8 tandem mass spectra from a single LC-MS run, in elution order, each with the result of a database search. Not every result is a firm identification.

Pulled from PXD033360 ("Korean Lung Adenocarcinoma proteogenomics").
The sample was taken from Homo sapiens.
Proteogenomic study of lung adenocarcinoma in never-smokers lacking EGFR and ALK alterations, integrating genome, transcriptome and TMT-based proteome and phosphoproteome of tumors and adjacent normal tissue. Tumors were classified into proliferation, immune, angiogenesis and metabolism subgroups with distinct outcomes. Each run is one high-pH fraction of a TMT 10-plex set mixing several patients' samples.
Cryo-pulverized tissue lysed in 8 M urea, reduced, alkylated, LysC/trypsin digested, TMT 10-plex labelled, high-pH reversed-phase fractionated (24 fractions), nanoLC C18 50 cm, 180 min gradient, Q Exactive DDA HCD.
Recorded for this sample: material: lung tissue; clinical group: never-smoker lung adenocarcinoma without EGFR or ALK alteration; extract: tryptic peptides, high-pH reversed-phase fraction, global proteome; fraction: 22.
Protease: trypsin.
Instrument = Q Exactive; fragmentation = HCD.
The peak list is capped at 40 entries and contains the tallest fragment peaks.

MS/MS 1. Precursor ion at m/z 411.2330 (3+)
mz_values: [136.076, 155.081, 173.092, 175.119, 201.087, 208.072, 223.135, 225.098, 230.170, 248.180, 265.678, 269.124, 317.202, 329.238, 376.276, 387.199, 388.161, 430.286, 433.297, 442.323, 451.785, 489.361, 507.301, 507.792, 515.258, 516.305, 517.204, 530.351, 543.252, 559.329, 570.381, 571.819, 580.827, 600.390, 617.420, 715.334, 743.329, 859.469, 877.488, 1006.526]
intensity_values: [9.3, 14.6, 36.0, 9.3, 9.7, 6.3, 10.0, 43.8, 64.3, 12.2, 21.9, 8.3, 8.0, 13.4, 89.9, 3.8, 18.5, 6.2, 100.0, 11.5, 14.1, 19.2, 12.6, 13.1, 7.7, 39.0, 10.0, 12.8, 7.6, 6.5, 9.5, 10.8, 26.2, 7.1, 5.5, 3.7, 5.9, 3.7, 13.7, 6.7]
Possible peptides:
#1 AEEREQIK(+229.16) | 0.99
Elemental formula: C49[13C]4H91N14[15N]O18 | Mass error: +0.1 ppm | Cleavages seen: 6 of 7 | Measured neutral mass: 1230.677 Da | Order taken from the database: R4-E5
Explained peaks: a2 173.092; b2 201.087; tag ion 230.170; y1 376.276; y5^2 451.785; y2 489.361; y6-18^2 507.301; y6-17^2 507.792; y6^2 516.305; int(EREQ) 543.252; y7-18^2 571.819; y7^2 580.827; y3-17 600.390; y3 617.420; a6 715.334; b6 743.329

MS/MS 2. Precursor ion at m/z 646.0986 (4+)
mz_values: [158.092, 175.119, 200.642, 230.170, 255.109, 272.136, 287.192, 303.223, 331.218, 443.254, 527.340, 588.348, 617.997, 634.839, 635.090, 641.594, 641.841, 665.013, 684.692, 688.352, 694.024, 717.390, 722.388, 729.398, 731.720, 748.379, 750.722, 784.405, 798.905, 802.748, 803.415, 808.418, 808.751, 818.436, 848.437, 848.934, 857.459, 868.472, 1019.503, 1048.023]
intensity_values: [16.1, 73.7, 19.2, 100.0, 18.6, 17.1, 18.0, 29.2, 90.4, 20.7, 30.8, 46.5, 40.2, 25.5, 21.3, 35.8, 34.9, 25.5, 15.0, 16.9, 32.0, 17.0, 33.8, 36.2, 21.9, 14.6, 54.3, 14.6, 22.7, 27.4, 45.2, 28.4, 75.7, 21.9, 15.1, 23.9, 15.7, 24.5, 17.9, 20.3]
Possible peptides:
#1 (+229.16)-TPVSDRVTK(+229.16)C(+57.02)C(+57.02)TESLVNR at M+1 | 0.99
Elemental formula: C101[13C]8H188N30[15N]2O35S2 | Cleavages seen: 12 of 17 | Measured neutral mass: 2580.365 Da (M+1 peak) | Order taken from the database: P2-V3, S4-D5, K9-C11, V16-N17
Explained peaks: y1-17 158.092; y1 175.119; tag ion 230.170; y2-17 272.136; a1 303.223; b1 331.218; b6^2 443.254; b3 527.340; y5 588.348; y13^3 617.997; precursor-17^4 641.594; precursor-17^4 iso1 641.841; b13^3 665.013; b14^3 694.024; y6 717.390; b5 729.398; b15^3 731.720; y10^2 748.379; y17^3 750.722; y11^2 798.905; y7 818.436; y12^2 848.437; y12^2 iso1 848.934; b6-17 868.472

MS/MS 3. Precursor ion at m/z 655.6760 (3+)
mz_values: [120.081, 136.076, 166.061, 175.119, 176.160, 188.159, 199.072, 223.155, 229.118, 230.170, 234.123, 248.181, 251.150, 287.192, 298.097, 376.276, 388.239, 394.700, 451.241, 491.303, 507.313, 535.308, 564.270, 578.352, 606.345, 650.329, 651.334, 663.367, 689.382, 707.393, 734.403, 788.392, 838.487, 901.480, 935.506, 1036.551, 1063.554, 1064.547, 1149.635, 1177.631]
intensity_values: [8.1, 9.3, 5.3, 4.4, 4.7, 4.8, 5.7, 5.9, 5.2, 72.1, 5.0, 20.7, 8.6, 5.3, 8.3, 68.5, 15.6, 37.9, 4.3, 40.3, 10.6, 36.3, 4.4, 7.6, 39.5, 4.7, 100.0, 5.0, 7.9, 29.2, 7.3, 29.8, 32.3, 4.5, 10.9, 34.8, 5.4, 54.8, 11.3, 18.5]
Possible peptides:
#1 (+229.16)-GTFATLS(+27.99)ELHC(+57.02)DK(+229.16) | 0.85
Elemental formula: C80[13C]8H139N19[15N]2O27S | Mass error: -0.9 ppm | Cleavages seen: 11 of 12 | Measured neutral mass: 1964.006 Da | Order taken from the database: L6-S7
Explained peaks: F immonium 120.081; int(LH-28) 223.155; int(LS(+27.99)) 229.118; tag ion 230.170; int(LH) 251.150; b1 287.192; int(HC(+57.02)) 298.097; y1 376.276; b2 388.239; y4^2 394.700; y5^2 451.241; y2 491.303; a3 507.313; b3 535.308; y7-18^2 564.270; a4 578.352; b4 606.345; y3 651.334; b5-18 689.382; b5 707.393; y4 788.392; y5 901.480; b7 935.506; a8 1036.551; b8 1064.547; a9 1149.635; b9 1177.631

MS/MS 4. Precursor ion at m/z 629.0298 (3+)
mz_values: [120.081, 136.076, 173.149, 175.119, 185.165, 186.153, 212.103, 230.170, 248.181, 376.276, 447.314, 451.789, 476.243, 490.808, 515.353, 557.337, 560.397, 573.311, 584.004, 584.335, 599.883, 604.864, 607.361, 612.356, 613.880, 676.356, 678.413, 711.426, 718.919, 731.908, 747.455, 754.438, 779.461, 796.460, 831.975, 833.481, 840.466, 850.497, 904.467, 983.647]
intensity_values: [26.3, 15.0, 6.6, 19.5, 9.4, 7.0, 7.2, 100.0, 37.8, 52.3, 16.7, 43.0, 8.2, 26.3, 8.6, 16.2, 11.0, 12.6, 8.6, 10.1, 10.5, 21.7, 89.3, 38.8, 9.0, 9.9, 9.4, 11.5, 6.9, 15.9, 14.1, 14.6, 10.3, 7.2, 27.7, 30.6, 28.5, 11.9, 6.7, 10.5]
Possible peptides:
#1 (+229.16)-M(+15.99)ALDVEIATYRK(+229.16) at M+1 | 0.75
Measured neutral mass: 1884.068 Da (M+1 peak)
Explained peaks: Y immonium 136.076; tag ion 230.170; y1 376.276; y6^2 490.808; y2-17 515.353; y8^2 604.864; precursor-64^3 607.361; b4-64 612.356; b4 676.356; y3-17 678.413; b5-64 711.426; y10^2 718.919; y11^2 754.438; y4-17 779.461; b6-64 840.466; y5-17 850.497; b6 904.467

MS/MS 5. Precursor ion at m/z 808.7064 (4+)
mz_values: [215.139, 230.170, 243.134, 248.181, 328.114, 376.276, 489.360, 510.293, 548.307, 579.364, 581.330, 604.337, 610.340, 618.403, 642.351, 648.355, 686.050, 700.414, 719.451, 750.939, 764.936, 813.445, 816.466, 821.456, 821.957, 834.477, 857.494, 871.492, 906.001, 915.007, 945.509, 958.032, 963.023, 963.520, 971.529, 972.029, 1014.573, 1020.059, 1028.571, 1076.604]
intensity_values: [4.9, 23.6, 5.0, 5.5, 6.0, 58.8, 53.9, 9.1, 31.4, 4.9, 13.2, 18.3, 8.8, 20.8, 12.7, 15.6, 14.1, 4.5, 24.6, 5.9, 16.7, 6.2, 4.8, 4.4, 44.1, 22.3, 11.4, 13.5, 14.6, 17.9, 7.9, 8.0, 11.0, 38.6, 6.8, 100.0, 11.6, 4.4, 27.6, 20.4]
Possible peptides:
#1 (+229.16)-K(+229.16)WRVENQENVSNLVIEDTELK(+229.16) at M+1 | 0.99
Elemental formula: C134[13C]12H239N34[15N]3O44 | Cleavages seen: 15 of 20 | Measured neutral mass: 3230.796 Da (M+1 peak) | Order taken from the database: K1-E5, N6-Q7
Explained peaks: int(IE-28) 215.139; tag ion 230.170; int(IE) 243.134; y1 376.276; y2 489.360; b8^3 510.293; b9^3 548.307; b5^2 579.364; b10^3 581.330; b11^3 610.340; y3 618.403; b12^3 648.355; b13^3 686.050; b7^2 700.414; y4 719.451; b8^2 764.936; b9-17^2 813.445; y5-18 816.466; b9^2 821.957; y5 834.477; b10^2 871.492; b11-18^2 906.001; b11^2 915.007; y6-18 945.509; b12-18^2 963.023; y6 963.520; y15-18^2 971.529; b12^2 972.029; b13-17^2 1020.059; b13^2 1028.571; y7 1076.604

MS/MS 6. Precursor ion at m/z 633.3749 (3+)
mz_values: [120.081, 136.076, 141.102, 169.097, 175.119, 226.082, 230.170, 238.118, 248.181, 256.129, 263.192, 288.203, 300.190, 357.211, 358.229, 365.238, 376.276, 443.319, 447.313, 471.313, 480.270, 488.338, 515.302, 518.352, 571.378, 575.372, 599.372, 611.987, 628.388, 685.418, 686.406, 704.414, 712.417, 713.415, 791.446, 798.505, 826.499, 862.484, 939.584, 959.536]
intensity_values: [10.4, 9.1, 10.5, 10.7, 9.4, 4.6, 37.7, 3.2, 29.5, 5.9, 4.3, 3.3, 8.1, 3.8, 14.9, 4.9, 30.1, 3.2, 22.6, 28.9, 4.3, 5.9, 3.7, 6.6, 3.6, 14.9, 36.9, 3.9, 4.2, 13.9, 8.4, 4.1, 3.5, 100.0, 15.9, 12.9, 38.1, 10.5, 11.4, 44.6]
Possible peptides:
#1 (+229.16)-GALQNIIPAST(+27.99)GAAK(+229.16) | 0.90
Elemental formula: C78[13C]8H146N20[15N]2O25 | Mass error: -0.5 ppm | Cleavages seen: 13 of 14 | Measured neutral mass: 1897.103 Da | Order taken from the database: G1-A2
Explained peaks: int(PA-28) 141.102; int(PA) 169.097; tag ion 230.170; int(PAS-18) 238.118; int(PAS) 256.129; b2 358.229; y1 376.276; a3 443.319; y2 447.313; b3 471.313; y8^2 480.270; y3 518.352; a4 571.378; y4 575.372; b4 599.372; a5 685.418; y5-18 686.406; y5 704.414; b5 713.415; y6 791.446; a6 798.505; b6 826.499; y7 862.484; b7 939.584; y8 959.536

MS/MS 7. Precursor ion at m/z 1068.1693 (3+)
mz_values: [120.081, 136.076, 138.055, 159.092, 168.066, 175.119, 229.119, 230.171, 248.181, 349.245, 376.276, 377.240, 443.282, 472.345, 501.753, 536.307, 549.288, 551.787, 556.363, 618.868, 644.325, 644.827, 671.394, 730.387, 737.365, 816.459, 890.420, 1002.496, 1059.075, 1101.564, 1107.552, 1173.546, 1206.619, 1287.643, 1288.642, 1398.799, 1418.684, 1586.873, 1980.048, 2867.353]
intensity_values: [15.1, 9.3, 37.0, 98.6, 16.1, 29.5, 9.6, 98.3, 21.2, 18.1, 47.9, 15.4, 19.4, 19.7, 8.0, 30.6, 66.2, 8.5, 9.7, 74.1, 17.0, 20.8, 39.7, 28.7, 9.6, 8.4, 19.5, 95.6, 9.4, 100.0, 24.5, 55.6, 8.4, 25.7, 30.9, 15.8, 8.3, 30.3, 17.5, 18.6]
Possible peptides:
#1 (+229.16)-NVLDSEDVWMVEFYAPWC(+57.02)GHC(+57.02)K(+229.16) at M+2 | 0.99
Elemental formula: C139[13C]8H212N32[15N]2O40S3 | Cleavages seen: 12 of 21 | Measured neutral mass: 3201.486 Da (M+2 peak) | Order taken from the database: N1-V2, S5-D7, V11-A15, P16-W17, G19-H20
Explained peaks: F immonium 120.081; Y immonium 136.076; W immonium 159.092; int(LD) 229.119; tag ion 230.171; y1 376.276; b2 443.282; y2 536.307; b3 556.363; b4 671.394; y4 730.387; y5 890.420; b7 1002.496; b8 1101.564; y7 1173.546; b9 1287.643; b9 iso1 1288.642; b10 1418.684

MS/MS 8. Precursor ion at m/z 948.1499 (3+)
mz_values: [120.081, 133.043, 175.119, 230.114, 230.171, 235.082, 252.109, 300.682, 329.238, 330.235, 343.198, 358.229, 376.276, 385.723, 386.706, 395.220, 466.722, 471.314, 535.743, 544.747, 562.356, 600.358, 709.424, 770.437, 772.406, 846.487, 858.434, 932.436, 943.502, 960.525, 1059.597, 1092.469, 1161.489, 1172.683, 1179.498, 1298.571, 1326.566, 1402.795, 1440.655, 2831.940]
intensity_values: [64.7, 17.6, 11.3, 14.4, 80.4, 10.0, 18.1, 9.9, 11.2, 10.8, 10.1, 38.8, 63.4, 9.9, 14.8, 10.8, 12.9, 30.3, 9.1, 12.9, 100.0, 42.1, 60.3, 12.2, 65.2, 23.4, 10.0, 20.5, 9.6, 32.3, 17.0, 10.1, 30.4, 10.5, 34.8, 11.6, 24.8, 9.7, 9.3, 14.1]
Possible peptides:
#1 (+229.16)-QLEGDC(+57.02)C(+57.02)SFITQLVNHFWK(+229.16) at M+2 | 0.99
Elemental formula: C122[13C]8H196N30[15N]2O35S2 | Cleavages seen: 15 of 18 | Measured neutral mass: 2841.428 Da (M+2 peak) | Order taken from the database: G4-D5, I10-Q12
Explained peaks: F immonium 120.081; C(cam) immonium 133.043; int(TQ) 230.114; tag ion 230.171; int(NH) 252.109; a1 330.235; int(ITQ) 343.198; b1 358.229; y1 376.276; b2 471.314; y2 562.356; b3 600.358; y3 709.424; b5 772.406; y4 846.487; b6 932.436; y5-17 943.502; y5 960.525; y6 1059.597; b7 1092.469; b8-18 1161.489; y7 1172.683; b8 1179.498; a9 1298.571; b9 1326.566